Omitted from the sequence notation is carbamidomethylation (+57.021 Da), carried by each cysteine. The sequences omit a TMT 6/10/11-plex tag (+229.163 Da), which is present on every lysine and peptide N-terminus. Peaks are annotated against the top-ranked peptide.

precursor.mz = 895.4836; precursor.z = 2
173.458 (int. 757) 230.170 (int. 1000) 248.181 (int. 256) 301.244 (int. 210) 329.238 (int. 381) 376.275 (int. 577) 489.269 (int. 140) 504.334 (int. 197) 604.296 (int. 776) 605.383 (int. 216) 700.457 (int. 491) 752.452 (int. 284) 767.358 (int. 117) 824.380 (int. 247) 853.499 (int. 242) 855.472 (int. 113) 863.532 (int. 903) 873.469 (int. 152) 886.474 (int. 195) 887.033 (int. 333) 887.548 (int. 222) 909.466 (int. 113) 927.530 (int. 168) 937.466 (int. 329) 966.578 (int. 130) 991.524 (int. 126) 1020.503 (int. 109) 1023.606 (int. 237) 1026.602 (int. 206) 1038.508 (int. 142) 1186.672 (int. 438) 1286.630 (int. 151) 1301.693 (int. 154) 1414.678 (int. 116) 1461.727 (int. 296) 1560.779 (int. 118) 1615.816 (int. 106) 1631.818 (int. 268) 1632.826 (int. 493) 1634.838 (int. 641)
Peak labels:
cleaved tag 230.170
b3 604.296
y1 376.275
y8 1186.672
b1 329.238
b6 937.466
y10 1461.727
y4 752.452
b5 824.380
y5 853.499
y7 1023.606
y3 605.383
a1 301.244
y2 504.334
p-H2O^2 886.474
y9 1301.693
b9 1286.630
b7 1038.508
b2 489.269
y6 966.578
b4 767.358
b10 1414.678
a6 909.466
b7-H2O 1020.503
Hits:
* VCN[Deamidated]YGLTFTQK (0.99)
Mods: deamidation on N3
Monoisotopic mass: 1788.9486 Da
Source protein: Non-selective voltage-gated ion channel VDAC3 (VDAC3, Q9Y277)
Species: Homo sapiens
Measured neutral mass: 1788.953 Da
Order not shown by the fragments: none

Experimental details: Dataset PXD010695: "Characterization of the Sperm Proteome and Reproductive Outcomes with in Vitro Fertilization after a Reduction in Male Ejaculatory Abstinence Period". Sample: Homo sapiens. The sample: material: sperm from semen; clinical group: normal. Enzymatic digestion was performed using trypsin. Instrument = Orbitrap Fusion; fragmentation = HCD.